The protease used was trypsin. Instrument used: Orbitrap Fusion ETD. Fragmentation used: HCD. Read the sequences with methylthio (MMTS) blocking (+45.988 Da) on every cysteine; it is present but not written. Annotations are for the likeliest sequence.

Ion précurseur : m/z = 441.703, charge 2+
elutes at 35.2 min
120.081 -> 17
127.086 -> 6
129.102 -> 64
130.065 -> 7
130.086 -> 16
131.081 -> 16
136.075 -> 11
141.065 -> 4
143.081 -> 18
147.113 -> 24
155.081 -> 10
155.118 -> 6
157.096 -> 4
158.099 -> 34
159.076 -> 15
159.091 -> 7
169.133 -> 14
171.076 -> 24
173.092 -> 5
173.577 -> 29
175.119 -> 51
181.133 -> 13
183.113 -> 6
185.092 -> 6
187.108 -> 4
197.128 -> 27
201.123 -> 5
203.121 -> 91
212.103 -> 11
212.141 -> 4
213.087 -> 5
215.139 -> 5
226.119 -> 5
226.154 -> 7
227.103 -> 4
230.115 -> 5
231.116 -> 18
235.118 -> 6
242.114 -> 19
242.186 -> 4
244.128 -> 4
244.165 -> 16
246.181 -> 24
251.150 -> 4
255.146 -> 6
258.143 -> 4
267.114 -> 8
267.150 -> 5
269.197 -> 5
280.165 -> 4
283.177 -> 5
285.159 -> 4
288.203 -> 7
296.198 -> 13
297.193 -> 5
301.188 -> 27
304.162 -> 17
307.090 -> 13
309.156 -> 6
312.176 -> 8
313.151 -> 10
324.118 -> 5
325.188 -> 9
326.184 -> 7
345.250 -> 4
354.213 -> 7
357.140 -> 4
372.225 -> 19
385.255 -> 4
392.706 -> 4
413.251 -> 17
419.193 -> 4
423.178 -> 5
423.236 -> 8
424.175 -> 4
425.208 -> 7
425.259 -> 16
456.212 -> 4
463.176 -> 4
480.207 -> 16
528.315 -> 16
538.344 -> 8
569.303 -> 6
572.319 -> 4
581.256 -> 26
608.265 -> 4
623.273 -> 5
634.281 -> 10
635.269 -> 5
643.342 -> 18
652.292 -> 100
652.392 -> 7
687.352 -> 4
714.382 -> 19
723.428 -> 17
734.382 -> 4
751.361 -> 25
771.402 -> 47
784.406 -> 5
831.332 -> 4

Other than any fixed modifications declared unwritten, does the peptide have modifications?
No, there is none to report.

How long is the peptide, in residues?
Its length is 8 residues.

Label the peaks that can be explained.
175.119 y1 +R; 324.118 y2 +C; 423.178 y3 +V; 480.207 y4 +G; 581.256 y5 +T; 652.292 y6 +A; 751.361 y7 +V; 231.116 b2 +MV; 307.090 y2-NH3; 463.176 y4-NH3; 634.281 y6-H2O; 635.269 y6-NH3; 203.121 a2; 212.103 int ATG-H2O; 230.115 int ATG; 258.143 int TGV

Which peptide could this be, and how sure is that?
MVATGVCR
Match probability: 99%